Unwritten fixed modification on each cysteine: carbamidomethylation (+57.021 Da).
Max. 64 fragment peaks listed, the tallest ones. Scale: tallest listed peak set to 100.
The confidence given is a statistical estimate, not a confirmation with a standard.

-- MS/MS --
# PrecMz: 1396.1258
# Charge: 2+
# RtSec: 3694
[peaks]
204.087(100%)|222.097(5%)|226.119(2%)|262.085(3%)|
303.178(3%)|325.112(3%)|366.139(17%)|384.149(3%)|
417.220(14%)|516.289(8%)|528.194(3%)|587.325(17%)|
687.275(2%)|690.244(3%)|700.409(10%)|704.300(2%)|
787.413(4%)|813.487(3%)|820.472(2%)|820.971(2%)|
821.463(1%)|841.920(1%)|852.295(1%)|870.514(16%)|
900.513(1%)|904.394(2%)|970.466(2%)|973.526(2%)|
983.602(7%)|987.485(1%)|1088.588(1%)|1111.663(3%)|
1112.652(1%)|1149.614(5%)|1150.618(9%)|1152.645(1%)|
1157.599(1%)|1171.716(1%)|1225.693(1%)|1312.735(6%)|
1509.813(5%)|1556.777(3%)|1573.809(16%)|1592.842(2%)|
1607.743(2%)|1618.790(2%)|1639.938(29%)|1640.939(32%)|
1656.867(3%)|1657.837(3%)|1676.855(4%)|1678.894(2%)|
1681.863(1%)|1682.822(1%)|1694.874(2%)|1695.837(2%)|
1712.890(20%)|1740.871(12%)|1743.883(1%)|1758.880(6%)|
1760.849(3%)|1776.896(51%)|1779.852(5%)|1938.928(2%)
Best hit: N(HexNAc2Hex5)M(ox)SNQLGLLAVNQR isolated at M+1
Confidence: very likely, 90%
PTMs: an N-glycan of composition HexNAc2Hex5 on N1 and oxidation on M2 | Share of listed intensity explained: 60% | Bond coverage: 11 of 13 | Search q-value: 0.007 | Source protein: Myeloperoxidase (MPO, P05164) | Order not fixed by the main ion series: N1-M2, Q13-R14
Ions assigned:
204.087	ox HexNAc
262.085	b2
303.178	y2
366.139	ox HexHexNAc
417.220	y3
516.289	y4
528.194	ox Hex2HexNAc
587.325	y5
687.275	b6-NH3
700.409	y6
704.300	b6
787.413	Y0 2+
813.487	y7
870.514	y8
970.466	b9-NH3
983.602	y9
987.485	b9
1111.663	y10
1157.599	b11
1225.693	y11
1312.735	y12
1573.809	Y0
1776.896	Y1

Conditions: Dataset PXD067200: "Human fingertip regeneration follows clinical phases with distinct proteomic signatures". Taxon: Homo sapiens. Experimental condition: material: wound fluid; clinical group: fingertip amputation wound; treatment: silicone finger cap. The peptides come from proteins digested with trypsin. Spectra from Q Exactive HF.